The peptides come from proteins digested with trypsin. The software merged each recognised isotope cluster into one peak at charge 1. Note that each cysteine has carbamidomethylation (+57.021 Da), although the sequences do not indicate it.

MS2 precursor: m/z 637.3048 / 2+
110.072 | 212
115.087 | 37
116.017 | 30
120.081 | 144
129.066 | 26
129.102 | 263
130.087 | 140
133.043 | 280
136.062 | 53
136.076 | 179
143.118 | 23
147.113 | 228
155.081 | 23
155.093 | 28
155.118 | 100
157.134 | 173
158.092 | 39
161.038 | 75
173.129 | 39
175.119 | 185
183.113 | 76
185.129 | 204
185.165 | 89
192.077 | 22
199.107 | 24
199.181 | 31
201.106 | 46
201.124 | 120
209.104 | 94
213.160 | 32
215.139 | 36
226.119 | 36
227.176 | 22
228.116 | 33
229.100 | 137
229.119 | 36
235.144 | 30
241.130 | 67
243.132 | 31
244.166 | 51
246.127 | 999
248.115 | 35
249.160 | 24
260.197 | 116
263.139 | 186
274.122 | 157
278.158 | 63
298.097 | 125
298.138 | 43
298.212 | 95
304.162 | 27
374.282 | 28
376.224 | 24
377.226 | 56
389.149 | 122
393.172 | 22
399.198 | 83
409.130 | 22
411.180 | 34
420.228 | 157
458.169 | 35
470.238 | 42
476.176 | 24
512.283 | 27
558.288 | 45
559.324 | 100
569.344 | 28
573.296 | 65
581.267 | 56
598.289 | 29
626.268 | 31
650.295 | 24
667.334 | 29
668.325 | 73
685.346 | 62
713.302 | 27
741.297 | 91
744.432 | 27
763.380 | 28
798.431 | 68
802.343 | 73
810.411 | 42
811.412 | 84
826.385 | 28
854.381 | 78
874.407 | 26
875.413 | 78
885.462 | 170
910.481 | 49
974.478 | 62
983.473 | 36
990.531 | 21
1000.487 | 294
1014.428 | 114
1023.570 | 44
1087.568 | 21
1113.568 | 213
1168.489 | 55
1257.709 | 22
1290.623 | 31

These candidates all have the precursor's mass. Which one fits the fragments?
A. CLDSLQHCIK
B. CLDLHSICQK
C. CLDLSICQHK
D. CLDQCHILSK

It's A: CLDSLQHCIK. Per candidate, the matched b and y ions number 12 for A, 6 for B, 7 for C and 6 for D.

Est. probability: 99%
Matched peaks: 110.07 (Imm-H), 129.10 (y1-H2O), 130.09 (y1-NH3), 133.04 (a1), 147.11 (y1), 173.13 (int(SL-CO)), 183.11 (int(SL-H2O)), 201.12 (int(SL)), 229.12 (int(LD)), 246.13 (a2), 260.20 (y2), 274.12 (b2), 298.10 (int(HC)), 389.15 (b3), 411.18 (int(HCI)), 420.23 (y3), 458.17 (b4-H2O), 476.18 (b4), 668.33 (y5-NH3), 685.35 (y5), 798.43 (y6), 826.39 (a7), 854.38 (b7), 885.46 (y7), 1000.49 (y8), 1113.57 (y9)